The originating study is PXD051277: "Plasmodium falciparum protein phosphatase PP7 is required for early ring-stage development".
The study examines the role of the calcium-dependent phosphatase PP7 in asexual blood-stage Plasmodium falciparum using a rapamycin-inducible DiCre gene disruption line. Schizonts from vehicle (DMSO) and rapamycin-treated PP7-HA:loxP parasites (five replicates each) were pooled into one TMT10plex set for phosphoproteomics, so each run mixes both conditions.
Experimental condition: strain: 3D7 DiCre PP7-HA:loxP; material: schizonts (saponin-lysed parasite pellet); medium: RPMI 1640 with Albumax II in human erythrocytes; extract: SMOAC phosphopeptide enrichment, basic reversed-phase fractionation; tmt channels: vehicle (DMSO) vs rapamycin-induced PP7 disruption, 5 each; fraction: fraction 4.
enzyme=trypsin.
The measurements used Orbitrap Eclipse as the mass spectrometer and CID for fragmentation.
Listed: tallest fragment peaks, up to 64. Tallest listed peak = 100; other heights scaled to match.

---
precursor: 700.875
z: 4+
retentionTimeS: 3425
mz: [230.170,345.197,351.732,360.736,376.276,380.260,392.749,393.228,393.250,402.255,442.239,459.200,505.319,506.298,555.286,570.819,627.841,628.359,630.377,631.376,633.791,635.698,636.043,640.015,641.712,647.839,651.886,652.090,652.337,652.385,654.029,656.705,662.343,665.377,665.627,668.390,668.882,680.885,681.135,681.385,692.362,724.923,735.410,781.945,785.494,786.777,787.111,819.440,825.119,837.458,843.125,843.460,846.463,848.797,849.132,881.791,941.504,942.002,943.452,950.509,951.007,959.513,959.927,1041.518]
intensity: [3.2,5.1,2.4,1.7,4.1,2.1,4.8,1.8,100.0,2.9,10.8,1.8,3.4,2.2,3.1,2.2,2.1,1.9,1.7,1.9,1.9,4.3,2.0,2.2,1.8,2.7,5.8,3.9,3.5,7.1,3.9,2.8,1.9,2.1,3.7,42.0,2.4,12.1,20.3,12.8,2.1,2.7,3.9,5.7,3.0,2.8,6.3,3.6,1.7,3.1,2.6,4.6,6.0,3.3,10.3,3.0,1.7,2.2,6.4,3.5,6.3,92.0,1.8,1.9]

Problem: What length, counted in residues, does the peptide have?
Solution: Length: 15 residues.

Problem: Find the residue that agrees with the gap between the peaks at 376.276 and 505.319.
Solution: Between the peaks lies a gap of 129.043, matching glutamate (E), for which the residue mass is 129.043.

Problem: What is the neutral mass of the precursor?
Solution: The neutral mass is 2799.471 Da, from (m/z − 1.00728) × 4.

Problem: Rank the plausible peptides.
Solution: [+229.1629]-DK[+229.1629]T[+79.9663]PEENINK[+229.1629]ETEEK[+229.1629] (0.99)

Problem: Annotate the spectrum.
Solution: {"cleaved tag": 230.17, "b_1": 345.20, "b_2^2": 351.73, "y_1": 376.28, "b_3-H3PO4^2": 393.25, "b_3^2": 442.24, "y_2": 505.32, "b_5-H3PO4^2": 506.30, "b_5^2": 555.29, "b_6-H3PO4^2": 570.82, "b_7-H3PO4^2": 627.84, "y_12^3": 640.02, "y_8^2": 724.92, "y_4": 735.41, "y_9^2": 781.95, "b_3-H3PO4": 785.49, "y_14^3": 819.44, "y_10-H2O^2": 837.46, "y_10^2": 846.46, "y_12-H2O^2": 950.51, "y_12-NH3^2": 951.01, "y_12^2": 959.51}